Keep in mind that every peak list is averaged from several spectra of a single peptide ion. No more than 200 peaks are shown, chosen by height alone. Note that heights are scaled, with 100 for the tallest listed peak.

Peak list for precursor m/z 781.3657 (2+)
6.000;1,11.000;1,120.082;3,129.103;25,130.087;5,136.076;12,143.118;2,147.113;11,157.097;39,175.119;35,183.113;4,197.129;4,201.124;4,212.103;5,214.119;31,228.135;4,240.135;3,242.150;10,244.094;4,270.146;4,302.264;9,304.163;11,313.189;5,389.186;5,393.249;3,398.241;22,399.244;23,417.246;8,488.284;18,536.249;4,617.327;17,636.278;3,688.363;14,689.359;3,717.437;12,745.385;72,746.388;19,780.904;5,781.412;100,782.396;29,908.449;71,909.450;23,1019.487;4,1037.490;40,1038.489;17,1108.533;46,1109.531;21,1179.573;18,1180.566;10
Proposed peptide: V(diox)GGHAAEYGAEALER
Reliability: very high
Mods: dioxidation on V1
Formula: C65H100N20O25
Backbone bonds with an ion: 11 of 14
Assigned peaks:
745.39,y7
908.45,y8
1108.53,y10
1037.49,y9
175.12,y1
909.45,y8 13C
1109.53,y10 13C
746.39,y7 13C
488.28,y4
1179.57,y11
617.33,y5
1038.49,y9 13C
688.36,y6
136.08,imm Y
304.16,y2
1180.57,y11 13C
417.25,y3
1019.49,y9-H2O
636.28,b7-H2O
689.36,y6 13C

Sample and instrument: This one is from Escherichia coli. Fragmentation technique: HCD.